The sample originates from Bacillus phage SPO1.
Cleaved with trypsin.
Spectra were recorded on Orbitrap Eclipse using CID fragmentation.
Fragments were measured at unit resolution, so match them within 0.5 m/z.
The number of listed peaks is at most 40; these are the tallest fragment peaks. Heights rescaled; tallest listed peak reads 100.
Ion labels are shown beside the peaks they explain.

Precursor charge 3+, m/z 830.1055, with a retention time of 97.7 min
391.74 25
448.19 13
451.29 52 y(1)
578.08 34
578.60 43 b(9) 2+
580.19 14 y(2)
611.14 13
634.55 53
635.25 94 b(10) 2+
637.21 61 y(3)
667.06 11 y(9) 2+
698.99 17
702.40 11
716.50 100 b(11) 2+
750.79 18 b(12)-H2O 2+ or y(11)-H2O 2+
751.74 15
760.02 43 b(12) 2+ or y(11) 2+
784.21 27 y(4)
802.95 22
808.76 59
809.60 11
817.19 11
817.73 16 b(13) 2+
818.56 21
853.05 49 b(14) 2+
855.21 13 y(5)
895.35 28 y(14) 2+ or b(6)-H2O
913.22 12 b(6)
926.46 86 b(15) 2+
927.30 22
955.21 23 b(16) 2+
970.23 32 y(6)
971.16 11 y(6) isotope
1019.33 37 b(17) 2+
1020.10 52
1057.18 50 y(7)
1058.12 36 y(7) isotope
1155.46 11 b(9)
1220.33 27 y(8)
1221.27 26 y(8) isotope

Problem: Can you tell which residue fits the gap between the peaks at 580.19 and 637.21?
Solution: Measured gap 57.02 versus residue mass 57.02: a match to glycine (G).

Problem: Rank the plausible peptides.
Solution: [TMTpro]-GHTVTIGGQLYSDAM[Oxidation]GEK[TMTpro]
How sure: very strong, 99%

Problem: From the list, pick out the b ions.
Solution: b6, b9, b10, b11, b13, b14, b15, b16 and b17.

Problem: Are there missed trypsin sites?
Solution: The peptide contains none.

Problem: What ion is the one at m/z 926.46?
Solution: m/z 926.46 represents b(15) 2+, namely the first 15 residues (GHTVTIGGQLYSDAM), charge 2+.

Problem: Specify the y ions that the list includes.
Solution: y1, y2, y3, y4, y5, y6, y7, y8 and y9.